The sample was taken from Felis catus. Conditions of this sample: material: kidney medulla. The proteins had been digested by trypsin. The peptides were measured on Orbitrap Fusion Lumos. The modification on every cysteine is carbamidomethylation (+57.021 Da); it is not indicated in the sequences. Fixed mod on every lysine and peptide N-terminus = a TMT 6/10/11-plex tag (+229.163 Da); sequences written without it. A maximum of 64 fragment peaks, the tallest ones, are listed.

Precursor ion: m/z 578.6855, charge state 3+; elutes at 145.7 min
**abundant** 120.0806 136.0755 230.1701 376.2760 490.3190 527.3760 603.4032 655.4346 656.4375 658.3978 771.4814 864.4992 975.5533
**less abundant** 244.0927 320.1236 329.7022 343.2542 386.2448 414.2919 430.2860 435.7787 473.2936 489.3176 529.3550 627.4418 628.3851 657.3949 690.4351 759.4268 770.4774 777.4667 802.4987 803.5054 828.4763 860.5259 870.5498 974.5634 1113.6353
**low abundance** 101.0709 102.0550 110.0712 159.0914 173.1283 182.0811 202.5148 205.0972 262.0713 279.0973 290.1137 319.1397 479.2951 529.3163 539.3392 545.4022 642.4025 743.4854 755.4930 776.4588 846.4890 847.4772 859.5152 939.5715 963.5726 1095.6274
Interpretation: SIVELVSSSLNK - confident, 98%
Modified residues: only the fixed ones
Chemical formula: C71[13C]8H138N16[15N]2O24
Theoretical neutral mass: 1733.0340 Da
Matched intensity: 54%
Bonds covered: 10 of 11
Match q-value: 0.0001
Taxon: Felis catus
Ions assigned: immonium E = 102.06; tag ion = 230.17; y(1) = 376.28; b(2) = 430.29; y(2)-NH3 = 473.29; y(2) = 490.32; b(3) = 529.36; y(3) = 603.40; b(4) = 658.40; y(4) = 690.44; a(5) = 743.49; b(5) = 771.48; y(5) = 777.47; y(6)-H2O = 846.49; y(6)-NH3 = 847.48; y(6) = 864.50; b(6) = 870.55; b(7)-H2O = 939.57; y(7) = 963.57; b(9)-H2O = 1113.64